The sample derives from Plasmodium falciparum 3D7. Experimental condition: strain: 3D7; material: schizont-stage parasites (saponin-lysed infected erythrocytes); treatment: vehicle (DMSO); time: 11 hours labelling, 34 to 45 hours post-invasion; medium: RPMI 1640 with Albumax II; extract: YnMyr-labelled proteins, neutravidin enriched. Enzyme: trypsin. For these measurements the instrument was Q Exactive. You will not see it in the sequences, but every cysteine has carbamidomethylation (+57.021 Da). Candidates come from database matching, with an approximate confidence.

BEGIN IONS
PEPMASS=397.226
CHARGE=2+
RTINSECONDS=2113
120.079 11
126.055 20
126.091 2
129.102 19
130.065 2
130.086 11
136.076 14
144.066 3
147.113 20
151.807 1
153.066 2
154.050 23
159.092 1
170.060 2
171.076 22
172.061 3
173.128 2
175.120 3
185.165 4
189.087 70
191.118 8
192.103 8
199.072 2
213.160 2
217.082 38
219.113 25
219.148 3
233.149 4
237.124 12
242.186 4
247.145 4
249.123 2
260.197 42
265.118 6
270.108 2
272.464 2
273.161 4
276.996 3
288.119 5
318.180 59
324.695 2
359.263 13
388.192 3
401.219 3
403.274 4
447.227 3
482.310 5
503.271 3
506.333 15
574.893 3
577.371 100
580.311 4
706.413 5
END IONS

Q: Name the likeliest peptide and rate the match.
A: SEAFVIK
Chance of being right: 0.95
Competing matches: n/a

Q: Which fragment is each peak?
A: F immonium = 120.079, y1-H2O = 129.102, y1-NH3 = 130.086, y1 = 147.113, internal VI-CO = 185.165, a2 = 189.087, internal AF-CO = 191.118, b2-H2O = 199.072, internal VI = 213.160, b2 = 217.082, internal AF = 219.113, internal FV-CO = 219.148, y2-H2O = 242.186, internal FV = 247.145, y2 = 260.197, b3-H2O = 270.108, b3 = 288.119, internal AFV = 318.180, y3 = 359.263, internal EAFV = 447.227, y4 = 506.333, y5 = 577.371, y6 = 706.413

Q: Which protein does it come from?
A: Uncharacterized protein (PF3D7_1105300, Q8IIU9), residues 149 to 155; it is shared, with other genes numbering 1.

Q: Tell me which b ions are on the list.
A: b2 and b3.

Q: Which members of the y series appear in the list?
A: y1, y2, y3, y4, y5 and y6.